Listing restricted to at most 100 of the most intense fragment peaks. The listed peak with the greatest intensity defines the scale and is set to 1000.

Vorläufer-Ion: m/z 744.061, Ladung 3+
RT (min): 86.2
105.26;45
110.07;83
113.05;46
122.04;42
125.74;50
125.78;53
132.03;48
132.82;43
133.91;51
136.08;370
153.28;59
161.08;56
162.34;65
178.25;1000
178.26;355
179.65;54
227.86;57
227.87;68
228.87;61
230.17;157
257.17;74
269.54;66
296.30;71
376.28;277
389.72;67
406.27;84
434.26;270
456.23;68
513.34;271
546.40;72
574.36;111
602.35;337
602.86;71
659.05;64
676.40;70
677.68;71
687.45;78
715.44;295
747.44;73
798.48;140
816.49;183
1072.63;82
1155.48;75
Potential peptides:
- [TMT6plex]-GFPAITYSTNDSAYHK[TMT6plex], probability 0.99
Mods: a TMT 6/10/11-plex tag on the N-terminus and a TMT 6/10/11-plex tag on K16
Matched intensity: 50%
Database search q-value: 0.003
Protein match: Extracellular solute-binding protein family 5 (Dhaf_3016, B8FZX8)
Residues: 388-403
Species: Desulfitobacterium hafniense
Residues whose order the peaks leave open: G1-F2, P3-A4, Y7-S12
Peaks accounted for:
m/z 110.07: imm. H
m/z 136.08: imm. Y
m/z 230.17: cleaved tag
m/z 257.17: y2^2
m/z 376.28: y1
m/z 406.27: a2
m/z 434.26: b2
m/z 513.34: y2
m/z 574.36: a4
m/z 602.35: b4
m/z 676.40: y3
m/z 687.45: a5
m/z 715.44: b5
m/z 747.44: y4
m/z 798.48: b6-H2O
m/z 816.49: b6

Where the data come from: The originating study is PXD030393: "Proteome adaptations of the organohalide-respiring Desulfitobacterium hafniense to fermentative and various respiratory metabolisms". Taxon: Desulfitobacterium hafniense DCB-2. Sample conditions: strain: DCB-2; material: cells; extract: OFF-Gel peptide fraction; fraction: 10. The digestion used trypsin. Setup: Orbitrap Fusion Lumos, HCD.